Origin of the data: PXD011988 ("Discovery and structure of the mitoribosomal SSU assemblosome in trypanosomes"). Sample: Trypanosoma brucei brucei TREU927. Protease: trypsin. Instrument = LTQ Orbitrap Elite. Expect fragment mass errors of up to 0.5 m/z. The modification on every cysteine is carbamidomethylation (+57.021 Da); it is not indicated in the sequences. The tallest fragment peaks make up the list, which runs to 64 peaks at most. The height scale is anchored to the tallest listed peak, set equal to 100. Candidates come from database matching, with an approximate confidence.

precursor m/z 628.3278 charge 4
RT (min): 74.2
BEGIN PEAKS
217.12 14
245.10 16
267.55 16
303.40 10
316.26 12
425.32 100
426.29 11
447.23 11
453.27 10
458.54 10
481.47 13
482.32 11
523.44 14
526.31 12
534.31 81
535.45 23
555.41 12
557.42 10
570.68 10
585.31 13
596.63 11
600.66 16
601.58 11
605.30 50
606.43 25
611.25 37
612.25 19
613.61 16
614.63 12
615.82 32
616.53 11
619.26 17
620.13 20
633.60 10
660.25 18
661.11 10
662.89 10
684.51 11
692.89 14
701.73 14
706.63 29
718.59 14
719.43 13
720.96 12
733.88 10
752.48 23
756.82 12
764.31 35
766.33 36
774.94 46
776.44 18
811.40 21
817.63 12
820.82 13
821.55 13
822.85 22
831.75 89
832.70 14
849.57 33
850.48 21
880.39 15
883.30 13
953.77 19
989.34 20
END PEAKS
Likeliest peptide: ENIWKEPQQTFFLPFAPYVR
Probability: 90%
Mods: none | Molecular formula: C122H172N28O30 | Bond coverage: 5 of 19 | Protein: Uncharacterized protein (Tb10.26.0585, Q389K3) | Location: 90-109 | Species: Trypanosoma brucei | Measured neutral mass: 2509.282 Da | Residues the ladder does not order: E1-F12, P17-R20
What each peak is: y5²⁺ 303.40, y7²⁺ 425.32, b4-NH3 526.31, y4 534.31, y4 13C 535.45, y5 605.30, y5 13C 606.43, y6 752.48, b12²⁺ 774.94, b13²⁺ 831.75, y7 849.57, y7 13C 850.48, b7-NH3 or b14²⁺ 880.39, b15²⁺ 953.77, b16²⁺ 989.34